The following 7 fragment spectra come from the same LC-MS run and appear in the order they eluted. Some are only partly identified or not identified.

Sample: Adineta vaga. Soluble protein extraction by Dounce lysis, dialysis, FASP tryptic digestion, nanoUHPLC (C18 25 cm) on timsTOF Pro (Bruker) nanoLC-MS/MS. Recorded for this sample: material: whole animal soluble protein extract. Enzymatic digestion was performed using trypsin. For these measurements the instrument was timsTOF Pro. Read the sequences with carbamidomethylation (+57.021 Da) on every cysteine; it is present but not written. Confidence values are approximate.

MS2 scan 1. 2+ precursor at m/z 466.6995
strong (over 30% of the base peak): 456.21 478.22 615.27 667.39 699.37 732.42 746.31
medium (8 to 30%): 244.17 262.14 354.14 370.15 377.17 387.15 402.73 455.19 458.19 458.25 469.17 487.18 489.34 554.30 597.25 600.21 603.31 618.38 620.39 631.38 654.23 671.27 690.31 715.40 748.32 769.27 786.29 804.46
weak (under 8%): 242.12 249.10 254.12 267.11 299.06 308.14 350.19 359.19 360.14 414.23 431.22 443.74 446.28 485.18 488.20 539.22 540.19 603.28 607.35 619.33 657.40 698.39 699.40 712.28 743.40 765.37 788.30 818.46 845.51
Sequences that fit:
* WMHTDDK - very likely, 95%
Matched intensity: 31%
Fragment annotation: {"262.14": "y2", "308.14": "y5++", "354.14": "int(HTD)", "360.14": "y3-NH3", "377.17": "y3", "455.19": "b3", "458.19": "precursor-NH3++", "469.17": "int(HTDD)", "478.22": "y4", "485.18": "int(MHTD)", "597.25": "y5-H2O", "615.27": "y5", "671.27": "b5", "746.31": "y6", "786.29": "b6"}

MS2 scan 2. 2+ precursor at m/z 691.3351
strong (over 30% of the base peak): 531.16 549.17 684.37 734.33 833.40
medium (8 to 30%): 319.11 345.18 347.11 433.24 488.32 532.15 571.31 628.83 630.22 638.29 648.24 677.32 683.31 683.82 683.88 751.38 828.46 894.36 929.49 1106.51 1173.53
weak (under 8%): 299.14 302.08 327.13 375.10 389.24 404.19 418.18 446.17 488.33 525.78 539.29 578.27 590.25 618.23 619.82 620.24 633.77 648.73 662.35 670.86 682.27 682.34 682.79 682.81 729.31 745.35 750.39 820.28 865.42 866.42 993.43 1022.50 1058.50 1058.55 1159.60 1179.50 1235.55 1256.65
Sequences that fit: no reliable match

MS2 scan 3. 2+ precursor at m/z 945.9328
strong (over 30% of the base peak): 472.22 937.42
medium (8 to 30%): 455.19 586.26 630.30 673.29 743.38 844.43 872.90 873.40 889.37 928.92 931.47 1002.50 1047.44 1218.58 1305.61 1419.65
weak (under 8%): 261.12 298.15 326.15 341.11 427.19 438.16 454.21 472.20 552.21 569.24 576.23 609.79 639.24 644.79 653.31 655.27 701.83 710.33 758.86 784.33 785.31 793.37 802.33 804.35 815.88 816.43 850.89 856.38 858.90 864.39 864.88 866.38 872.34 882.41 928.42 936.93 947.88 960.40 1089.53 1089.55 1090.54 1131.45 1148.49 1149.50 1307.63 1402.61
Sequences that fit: unidentified

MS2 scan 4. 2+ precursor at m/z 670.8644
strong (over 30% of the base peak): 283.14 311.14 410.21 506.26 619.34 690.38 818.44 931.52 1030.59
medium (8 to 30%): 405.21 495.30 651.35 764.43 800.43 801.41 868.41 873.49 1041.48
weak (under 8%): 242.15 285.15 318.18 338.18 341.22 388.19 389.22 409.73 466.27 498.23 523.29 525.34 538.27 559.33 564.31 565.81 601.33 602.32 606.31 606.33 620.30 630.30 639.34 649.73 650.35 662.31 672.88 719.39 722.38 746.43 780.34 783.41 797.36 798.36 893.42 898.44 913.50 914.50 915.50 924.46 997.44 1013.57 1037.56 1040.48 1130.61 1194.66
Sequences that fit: none found

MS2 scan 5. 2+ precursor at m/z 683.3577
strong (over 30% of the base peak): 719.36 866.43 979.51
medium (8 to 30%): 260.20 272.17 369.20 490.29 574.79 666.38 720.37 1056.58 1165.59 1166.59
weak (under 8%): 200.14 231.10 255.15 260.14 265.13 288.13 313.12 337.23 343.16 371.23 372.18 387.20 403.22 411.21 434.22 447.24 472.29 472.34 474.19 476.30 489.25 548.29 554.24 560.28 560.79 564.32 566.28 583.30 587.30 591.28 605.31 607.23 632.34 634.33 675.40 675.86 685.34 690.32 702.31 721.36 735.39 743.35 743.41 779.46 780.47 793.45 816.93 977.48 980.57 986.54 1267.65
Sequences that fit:
* VTWFLNDTELK - very likely, 90%
Matched intensity: 39%
Fragment annotation: {"260.20": "y2", "343.16": "int(LND)", "371.23": "y3-H2O", "387.20": "b3", "447.24": "int(WFL)", "490.29": "y4", "548.29": "int(TWFL)", "574.79": "y9-NH3++", "583.30": "y9++", "587.30": "y5-H2O", "605.31": "y5", "719.36": "y6", "977.48": "b8", "979.51": "y8", "1165.59": "y9", "1166.59": "y9 M+1"}

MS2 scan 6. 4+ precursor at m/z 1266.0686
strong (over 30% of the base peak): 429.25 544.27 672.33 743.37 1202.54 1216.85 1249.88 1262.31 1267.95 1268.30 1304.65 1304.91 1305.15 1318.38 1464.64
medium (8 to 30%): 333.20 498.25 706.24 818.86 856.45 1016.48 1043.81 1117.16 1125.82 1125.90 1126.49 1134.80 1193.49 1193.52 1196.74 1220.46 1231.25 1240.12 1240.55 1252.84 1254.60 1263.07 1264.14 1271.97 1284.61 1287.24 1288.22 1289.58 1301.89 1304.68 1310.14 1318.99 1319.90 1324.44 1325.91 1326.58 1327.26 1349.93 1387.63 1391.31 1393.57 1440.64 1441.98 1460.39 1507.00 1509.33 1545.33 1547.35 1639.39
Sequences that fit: not identified

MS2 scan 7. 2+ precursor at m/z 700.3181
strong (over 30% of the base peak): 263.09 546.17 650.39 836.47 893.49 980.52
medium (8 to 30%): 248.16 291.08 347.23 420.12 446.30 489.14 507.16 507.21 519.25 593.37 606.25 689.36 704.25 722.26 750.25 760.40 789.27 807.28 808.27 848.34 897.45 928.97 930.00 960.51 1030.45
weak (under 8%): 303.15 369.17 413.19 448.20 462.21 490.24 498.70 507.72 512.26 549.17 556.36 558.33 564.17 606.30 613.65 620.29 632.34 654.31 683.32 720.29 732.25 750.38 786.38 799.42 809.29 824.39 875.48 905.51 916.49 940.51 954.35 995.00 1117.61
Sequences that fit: no reliable match